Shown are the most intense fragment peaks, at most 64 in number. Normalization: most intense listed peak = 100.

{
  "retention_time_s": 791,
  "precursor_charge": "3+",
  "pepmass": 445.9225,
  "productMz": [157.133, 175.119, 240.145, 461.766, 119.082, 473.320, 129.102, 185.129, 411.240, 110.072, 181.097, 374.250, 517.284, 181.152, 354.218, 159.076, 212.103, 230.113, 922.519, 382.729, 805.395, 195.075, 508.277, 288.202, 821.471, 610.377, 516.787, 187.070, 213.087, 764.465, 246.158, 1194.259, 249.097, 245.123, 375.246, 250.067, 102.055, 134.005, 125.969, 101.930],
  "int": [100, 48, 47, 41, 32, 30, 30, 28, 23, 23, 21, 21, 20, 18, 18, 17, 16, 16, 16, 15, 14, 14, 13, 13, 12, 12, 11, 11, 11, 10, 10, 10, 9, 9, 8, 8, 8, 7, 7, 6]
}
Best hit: ALTQTGGPHVKAR (secure)
Monoisotopic mass: 1334.7419 Da; Matched intensity: 61%; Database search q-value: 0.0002; From protein: Filamin-A (Flna, Q8BTM8); Residues: 1284-1296; Species: Mus musculus
Fragment matches:
mz,ion
175.119,y1
246.158,y2
374.250,y3
473.320,y4
610.377,y5
354.218,y6(2+)
382.729,y7(2+)
821.471,y8
411.240,y8(2+)
922.519,y9
461.766,y9(2+)
185.129,b2
516.787,y10-H2O(2+)
517.284,y10-NH3(2+)
157.133,a2
159.076,internal TG
212.103,internal GGP
230.113,internal TQ
110.072,H immonium

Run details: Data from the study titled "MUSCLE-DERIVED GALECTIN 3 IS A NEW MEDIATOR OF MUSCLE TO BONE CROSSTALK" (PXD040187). Organism: Mus musculus. Digest: trypsin. Acquired on Q Exactive.